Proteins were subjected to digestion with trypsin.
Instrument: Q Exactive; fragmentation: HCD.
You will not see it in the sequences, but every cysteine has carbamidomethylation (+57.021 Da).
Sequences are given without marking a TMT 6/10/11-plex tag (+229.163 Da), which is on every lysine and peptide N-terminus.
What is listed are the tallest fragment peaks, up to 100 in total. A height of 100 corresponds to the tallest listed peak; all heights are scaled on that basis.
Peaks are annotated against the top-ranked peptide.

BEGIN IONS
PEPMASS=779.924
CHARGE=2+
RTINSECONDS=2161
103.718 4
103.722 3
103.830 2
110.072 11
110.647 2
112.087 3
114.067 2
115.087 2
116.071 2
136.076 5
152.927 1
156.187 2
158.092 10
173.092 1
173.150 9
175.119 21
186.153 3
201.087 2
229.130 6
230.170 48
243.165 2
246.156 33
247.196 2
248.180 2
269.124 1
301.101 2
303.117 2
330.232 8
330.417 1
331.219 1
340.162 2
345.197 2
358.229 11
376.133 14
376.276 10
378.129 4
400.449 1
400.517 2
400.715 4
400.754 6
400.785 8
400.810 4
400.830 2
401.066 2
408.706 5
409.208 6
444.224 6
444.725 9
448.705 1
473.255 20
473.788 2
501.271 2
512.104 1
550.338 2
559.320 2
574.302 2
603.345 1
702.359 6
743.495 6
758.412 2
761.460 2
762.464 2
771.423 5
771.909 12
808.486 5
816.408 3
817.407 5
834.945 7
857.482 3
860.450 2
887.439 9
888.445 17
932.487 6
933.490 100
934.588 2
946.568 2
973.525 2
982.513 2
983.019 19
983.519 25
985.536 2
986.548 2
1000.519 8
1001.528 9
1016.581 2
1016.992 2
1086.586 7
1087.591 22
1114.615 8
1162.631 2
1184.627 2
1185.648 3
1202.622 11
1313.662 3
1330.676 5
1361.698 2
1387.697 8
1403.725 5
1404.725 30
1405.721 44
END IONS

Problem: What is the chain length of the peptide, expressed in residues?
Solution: 12 residues long.

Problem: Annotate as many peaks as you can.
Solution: 230.17: cleaved tag, 246.16: y2+, 175.12: y1+, 473.26: b2+, 358.23: b1+, 158.09: y1-NH3+, 1001.53: b7+ iso1, 887.44: b6+, 330.23: a1+, 1000.52: b7+, 1086.59: y10+, 229.13: y2-NH3+, 702.36: b4+, 816.41: b5+, 857.48: y8+, 112.09: imm. R-NH3, 982.51: b7-H2O+, 985.54: y9+, 986.55: y9+ iso1, 574.30: b3+, 559.32: y5+

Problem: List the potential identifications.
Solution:
* QDTQNALLAEAR - confident, 99%

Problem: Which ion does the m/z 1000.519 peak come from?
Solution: m/z 1000.519, ion b7+, the first 7 residues (QDTQNAL), charge 1+.